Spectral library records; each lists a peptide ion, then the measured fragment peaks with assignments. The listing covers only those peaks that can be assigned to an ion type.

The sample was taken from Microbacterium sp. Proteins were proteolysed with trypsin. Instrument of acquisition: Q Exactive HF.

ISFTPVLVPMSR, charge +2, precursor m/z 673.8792
120.081 / 65 <immonium F>;
169.134 / 15 <internal-PV-CO>;
173.128 / 7 <a2>;
175.119 / 10 <y1>;
183.113 / 2 <b2-H2O>;
197.128 / 14 <internal-PV>;
199.108 / 1 <internal-TP>;
201.124 / 12 <b2>;
207.113 / 4 <internal-SF-CO>;
221.129 / 9 <internal-FT-CO>;
231.113 / 2 <internal-FT-H2O>;
235.108 / 5 <internal-SF>;
249.123 / 11 <internal-FT>;
298.177 / 2 <internal-TPV>;
310.212 / 10 <internal-PVL>;
318.146 / 7 <internal-SFT-H2O>;
330.181 / 17 <b3-H2O>;
336.155 / 9 <internal-SFT>;
348.192 / 3 <b3>;
409.280 / 3 <internal-PVLV>;
421.245 / 1 <a4>;
431.230 / 4 <b4-H2O>;
449.241 / 4 <b4>;
473.217 / 5 <y4-NH3>;
490.244 / 31 <y4>;
589.312 / 12 <y5>;
702.396 / 24 <y6>;
801.462 / 7 <y7>;
898.519 / 100 <y8>;
999.571 / 9 <y9>;
1146.633 / 5 <y10>;
1233.661 / 5 <y11>
P(correct): 98%